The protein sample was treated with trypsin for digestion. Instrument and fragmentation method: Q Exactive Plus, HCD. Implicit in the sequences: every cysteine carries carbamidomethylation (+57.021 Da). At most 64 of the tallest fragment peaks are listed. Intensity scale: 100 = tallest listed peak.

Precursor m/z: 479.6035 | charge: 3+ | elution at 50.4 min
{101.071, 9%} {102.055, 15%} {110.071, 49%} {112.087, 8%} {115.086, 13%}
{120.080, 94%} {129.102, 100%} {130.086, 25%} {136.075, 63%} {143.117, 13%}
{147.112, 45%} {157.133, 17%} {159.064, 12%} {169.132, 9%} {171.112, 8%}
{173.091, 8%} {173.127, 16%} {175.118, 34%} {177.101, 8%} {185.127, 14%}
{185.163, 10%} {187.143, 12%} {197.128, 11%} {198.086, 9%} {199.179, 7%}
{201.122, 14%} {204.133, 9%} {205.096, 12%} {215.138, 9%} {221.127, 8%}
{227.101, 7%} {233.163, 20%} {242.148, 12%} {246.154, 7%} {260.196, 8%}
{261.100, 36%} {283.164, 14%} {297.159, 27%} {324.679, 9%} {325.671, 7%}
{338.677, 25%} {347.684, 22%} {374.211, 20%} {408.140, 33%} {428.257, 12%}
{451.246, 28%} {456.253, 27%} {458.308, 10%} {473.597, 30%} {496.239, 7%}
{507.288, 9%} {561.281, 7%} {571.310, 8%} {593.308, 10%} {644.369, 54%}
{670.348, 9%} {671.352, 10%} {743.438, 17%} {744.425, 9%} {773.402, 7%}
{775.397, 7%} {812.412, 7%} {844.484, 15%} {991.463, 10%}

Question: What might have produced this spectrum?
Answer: REGIHTVGELVAR [99%]

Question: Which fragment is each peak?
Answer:
175.118,y1 +R
246.154,y2 +A
458.308,y4 +LV
644.369,y6 +GE
743.438,y7 +V
844.484,y8 +T
456.253,b4
593.308,b5 +H
297.159,b5++
347.684,b6++ +T
338.677,b6-H2O++
428.257,a4
473.597,precursor-H2O+++
102.055,Imm-E
110.071,Imm-H
112.087,Imm-R-NH3